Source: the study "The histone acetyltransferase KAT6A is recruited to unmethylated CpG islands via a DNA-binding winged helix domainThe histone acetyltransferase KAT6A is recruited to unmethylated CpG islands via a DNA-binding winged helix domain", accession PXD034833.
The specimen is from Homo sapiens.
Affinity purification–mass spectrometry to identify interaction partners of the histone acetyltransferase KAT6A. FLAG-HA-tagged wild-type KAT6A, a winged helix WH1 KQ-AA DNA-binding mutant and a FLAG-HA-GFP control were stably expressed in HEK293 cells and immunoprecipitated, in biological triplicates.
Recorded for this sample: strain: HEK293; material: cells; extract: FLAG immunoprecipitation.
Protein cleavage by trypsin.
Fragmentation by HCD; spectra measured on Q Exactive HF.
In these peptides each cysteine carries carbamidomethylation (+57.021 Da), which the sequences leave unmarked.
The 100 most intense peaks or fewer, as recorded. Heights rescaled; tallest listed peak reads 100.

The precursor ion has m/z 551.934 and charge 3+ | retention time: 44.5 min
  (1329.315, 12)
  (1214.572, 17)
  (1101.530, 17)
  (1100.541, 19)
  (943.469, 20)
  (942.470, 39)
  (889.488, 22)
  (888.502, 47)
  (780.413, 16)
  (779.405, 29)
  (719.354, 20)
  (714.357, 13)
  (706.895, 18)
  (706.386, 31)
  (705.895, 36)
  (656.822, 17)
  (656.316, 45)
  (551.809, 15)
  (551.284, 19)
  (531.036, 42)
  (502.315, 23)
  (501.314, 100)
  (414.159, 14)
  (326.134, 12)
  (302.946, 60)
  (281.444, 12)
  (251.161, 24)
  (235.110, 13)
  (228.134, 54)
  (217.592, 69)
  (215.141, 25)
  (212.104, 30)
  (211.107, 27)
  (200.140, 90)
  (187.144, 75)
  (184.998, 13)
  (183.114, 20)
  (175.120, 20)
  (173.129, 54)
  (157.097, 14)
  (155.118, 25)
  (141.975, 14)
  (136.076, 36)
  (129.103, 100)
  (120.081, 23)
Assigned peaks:
  175.12 y1+
  501.31 y4+
  251.16 y4++
  779.41 y6+
  942.47 y7+
  1100.54 y9+
  1214.57 y10+
  656.32 y11++
  228.13 b2+
  211.11 b2-NH3+
  326.13 b3-NH3+
  200.14 a2+
  414.16 internal DPNS
  136.08 Imm-Y
  502.32 y4+ 13C
  656.82 y11++ 13C
  780.41 y6+ 13C
  943.47 y7+ 13C
Best hit: NLDPNSAYYDPKTR - 0.99
Modified residues: none; Monoisotopic mass: 1652.7794 Da; Explained intensity: 42%; Backbone bonds with an ion: 8 of 13; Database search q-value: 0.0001; Order not fixed by the main ion series: N1-L2, S6-A7, Y9-D10, P11-T13